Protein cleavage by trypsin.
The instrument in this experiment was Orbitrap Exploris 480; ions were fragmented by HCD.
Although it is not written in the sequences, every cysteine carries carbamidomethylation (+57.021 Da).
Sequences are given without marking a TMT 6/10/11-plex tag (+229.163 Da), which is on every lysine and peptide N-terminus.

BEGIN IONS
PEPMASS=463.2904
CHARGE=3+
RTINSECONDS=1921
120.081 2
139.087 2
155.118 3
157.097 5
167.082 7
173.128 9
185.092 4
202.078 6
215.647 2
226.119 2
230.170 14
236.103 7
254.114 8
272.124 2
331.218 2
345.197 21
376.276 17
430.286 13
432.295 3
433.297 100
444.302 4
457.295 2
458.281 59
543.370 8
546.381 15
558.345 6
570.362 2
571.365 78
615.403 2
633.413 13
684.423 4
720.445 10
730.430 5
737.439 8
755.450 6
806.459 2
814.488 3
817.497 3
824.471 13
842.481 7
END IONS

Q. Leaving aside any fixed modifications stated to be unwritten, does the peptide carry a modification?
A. The answer is no.

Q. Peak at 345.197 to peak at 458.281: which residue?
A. It works out to 113.084, which fits leucine or isoleucine (L/I) (residue mass 113.084).

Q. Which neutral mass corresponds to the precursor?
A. The neutral mass is 1386.849 Da, from (m/z − 1.00728) × 3.

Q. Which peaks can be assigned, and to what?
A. 376.276 -> y1 +K | 433.297 -> y2 +G | 546.381 -> y3 +I | 633.413 -> y4 +S | 720.445 -> y5 +S | 817.497 -> y6 +P | 345.197 -> b1 +D | 458.281 -> b2 +I | 571.365 -> b3 +I | 755.450 -> b5 +PS | 842.481 -> b6 +S | 615.403 -> y4-H2O | 737.439 -> b5-H2O | 824.471 -> b6-H2O | 430.286 -> a2 | 543.370 -> a3 | 814.488 -> a6 | 157.097 -> internal PS-CO | 167.082 -> internal PS-H2O | 185.092 -> internal PS | 254.114 -> internal PSS-H2O | 272.124 -> internal PSS | 230.170 -> tag ion

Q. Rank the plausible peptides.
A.
- DIIPSSIGK 0.99

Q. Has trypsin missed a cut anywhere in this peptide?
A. No site was missed.